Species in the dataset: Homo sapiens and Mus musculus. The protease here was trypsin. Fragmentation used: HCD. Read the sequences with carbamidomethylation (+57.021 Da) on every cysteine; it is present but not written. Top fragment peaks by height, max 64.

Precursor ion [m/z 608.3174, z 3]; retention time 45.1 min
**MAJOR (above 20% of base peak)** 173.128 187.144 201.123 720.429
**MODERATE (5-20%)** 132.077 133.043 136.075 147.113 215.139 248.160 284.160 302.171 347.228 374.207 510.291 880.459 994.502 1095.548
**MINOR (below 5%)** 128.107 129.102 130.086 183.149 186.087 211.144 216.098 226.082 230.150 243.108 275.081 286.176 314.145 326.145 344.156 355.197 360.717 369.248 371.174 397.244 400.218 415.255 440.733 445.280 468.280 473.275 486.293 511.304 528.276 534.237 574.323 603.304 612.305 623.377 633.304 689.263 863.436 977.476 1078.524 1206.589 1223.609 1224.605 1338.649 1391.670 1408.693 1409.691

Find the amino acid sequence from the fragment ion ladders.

The neutral mass of the precursor (m/z 608.3174, 3+) is 1821.930 Da.

For the y series, read from the C-terminus and start from water plus a proton (19.018):
y1 147.113: +128.095 = K
y2 248.160: +101.047 = T
y3 347.228: +99.068 = V
y4 510.291: +163.063 = Y
y5 623.377: +113.086 = L/I
y6 720.429: +97.052 = P
y7 880.459: +160.030 = C(+57.02)
y8 994.502: +114.043 = N
y9 1095.548: +101.046 = T
y10 1223.609: +128.061 = Q
y12 1408.693: +185.084 = tentatively A + N, or G + Q, order unknown
From the final y ion to the full peptide (MH+): 414.24 = unidentified residues

b ladder, read from the N-terminal end, beginning with a proton (1.007):
b2 201.123: +200.116 = tentatively L/I + S, or T + V, order unknown
b3 302.171: +101.048 = T
b4 415.255: +113.084 = L/I
b5 486.293: +71.038 = A

b 486.293 plus y 1223.609 differs from the neutral mass plus two protons by 114.04 = N

The steps fix <200.116>TLANQTNCPLYVTK, where a mass stands for residues that they leave open. I and L are not distinguished.

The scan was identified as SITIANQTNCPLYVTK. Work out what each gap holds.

SI accounts for the 200.116 gap (calc. 200.116).
The whole peptide comes to 1821.929 Da, against 1821.930 measured.

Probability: 0.99
Assigned peaks: 147.11 = y1; 248.16 = y2; 347.23 = y3; 510.29 = y4; 623.38 = y5; 720.43 = y6; 360.72 = y6^2; 880.46 = y7; 440.73 = y7^2; 994.50 = y8; 1095.55 = y9; 1223.61 = y10; 612.31 = y10^2; 1408.69 = y12; 201.12 = b2; 302.17 = b3; 415.26 = b4; 486.29 = b5; 129.10 = y1-H2O; 130.09 = y1-NH3; 230.15 = y2-H2O; 863.44 = y7-NH3; 977.48 = y8-NH3; 1078.52 = y9-NH3; 1206.59 = y10-NH3; 603.30 = y10-H2O^2; 1391.67 = y12-NH3; 284.16 = b3-H2O; 397.24 = b4-H2O; 468.28 = b5-H2O; 173.13 = a2; 183.15 = int PL-CO; 186.09 = int AN; 187.14 = int IT-CO; 211.14 = int PL; 215.14 = int IT; 216.10 = int TN; 243.11 = int NQ; 275.08 = int NC; 286.18 = int TIA; 314.15 = int ANQ; 326.15 = int NQT-H2O; 344.16 = int NQT; 371.17 = int CPL; 374.21 = int PLY; 400.22 = int TIAN; 473.28 = int PLYV; 534.24 = int CPLY; 574.32 = int PLYVT; 133.04 = C(cam) immonium; 136.08 = Y immonium; 1224.61 = y10 iso1; 1409.69 = y12 iso1